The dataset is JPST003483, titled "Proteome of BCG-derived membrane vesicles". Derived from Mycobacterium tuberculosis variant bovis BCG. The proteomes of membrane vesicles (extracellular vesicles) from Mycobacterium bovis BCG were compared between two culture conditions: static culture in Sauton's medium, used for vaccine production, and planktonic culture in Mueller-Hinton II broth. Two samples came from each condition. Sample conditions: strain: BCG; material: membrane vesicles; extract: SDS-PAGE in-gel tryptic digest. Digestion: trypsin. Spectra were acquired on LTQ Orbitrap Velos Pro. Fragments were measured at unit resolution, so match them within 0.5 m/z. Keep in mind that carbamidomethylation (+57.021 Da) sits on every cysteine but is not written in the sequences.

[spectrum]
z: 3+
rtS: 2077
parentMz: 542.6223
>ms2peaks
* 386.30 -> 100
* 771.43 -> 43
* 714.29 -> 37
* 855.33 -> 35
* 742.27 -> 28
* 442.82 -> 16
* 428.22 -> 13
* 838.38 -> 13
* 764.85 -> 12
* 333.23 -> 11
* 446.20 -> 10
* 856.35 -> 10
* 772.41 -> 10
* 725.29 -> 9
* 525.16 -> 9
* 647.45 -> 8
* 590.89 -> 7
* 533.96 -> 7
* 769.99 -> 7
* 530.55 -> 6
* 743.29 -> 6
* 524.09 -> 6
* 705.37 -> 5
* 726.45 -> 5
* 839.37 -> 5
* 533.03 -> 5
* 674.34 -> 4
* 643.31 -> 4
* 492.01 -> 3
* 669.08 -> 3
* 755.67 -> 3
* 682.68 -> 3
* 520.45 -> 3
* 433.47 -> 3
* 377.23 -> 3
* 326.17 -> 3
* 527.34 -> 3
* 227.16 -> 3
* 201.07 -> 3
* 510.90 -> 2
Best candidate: ANDNDIVIPEVLASR
Estimated probability: 99%
PTMs: none
Molecular formula: C69H116N20O25
Monoisotopic mass: 1624.8420 Da
Intensity explained: 73%
Bond coverage: 6 of 14
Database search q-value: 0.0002
Organism: Mycobacterium tuberculosis
Precursor neutral mass: 1624.845 Da
Order not fixed by the main ion series: A1-I6, E10-V11, A13-R15
Marked peaks:
333.23 y3+
446.20 y4+
674.34 y6+
771.43 y7+
386.30 y7++
442.82 y8++
643.31 b6+
742.27 b7+
855.33 b8+
590.89 b11++
647.45 b12++
527.34 y5-H2O+
377.23 y7-H2O++
725.29 b7-NH3+
838.38 b8-NH3+
428.22 b8++ or y4-H2O+
743.29 b7+ isotope
772.41 y7+ isotope
839.37 b8-NH3+ isotope
856.35 b8+ isotope